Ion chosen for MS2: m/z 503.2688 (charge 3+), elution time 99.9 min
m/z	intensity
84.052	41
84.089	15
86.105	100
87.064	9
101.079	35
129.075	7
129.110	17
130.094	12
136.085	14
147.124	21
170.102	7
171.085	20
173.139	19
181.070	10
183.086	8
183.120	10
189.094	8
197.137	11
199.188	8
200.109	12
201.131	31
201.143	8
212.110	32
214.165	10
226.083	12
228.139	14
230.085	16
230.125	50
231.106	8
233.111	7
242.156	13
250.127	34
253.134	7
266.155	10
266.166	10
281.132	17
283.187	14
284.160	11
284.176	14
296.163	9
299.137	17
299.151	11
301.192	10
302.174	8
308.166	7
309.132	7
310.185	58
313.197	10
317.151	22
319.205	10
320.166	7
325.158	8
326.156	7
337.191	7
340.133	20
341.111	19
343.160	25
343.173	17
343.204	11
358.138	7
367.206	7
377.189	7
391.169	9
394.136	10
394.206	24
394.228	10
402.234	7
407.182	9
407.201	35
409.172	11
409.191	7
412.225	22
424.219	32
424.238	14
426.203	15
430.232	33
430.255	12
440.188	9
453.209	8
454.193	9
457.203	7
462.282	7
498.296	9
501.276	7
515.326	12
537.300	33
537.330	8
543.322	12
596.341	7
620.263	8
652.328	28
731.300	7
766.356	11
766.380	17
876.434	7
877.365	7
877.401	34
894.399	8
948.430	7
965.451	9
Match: LSTQIAQNDINYK
Match confidence: 99%
Modifications: none
Formula: C65H106N18O23
Calculated mass: 1506.7678 Da
Precursor mass error: +11.1 ppm
Matched intensity: 17%
Bonds covered: 7 of 12
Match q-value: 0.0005
Source protein: Translation initiation factor IF-3 (infC, P55973)
Residues: 91-103
Stretches of unproven order: L1-T3, A6-Q7, N11-K13
Matched peaks: y7-NH3 (877.401), b4 (430.232), y4 (537.300), y3 (424.219), y5 (652.328), b4-H2O (412.225), y6 (766.380), b5 (543.322), b3-H2O (284.160), y8 (965.451), b3 (302.174), b6-H2O (596.341), y8-NH3 (948.430), a4 (402.234), y7-H2O (876.434)

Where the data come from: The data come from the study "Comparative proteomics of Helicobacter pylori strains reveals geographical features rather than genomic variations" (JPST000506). The sample: organism: Helicobacter pylori. Digestion enzyme: trypsin.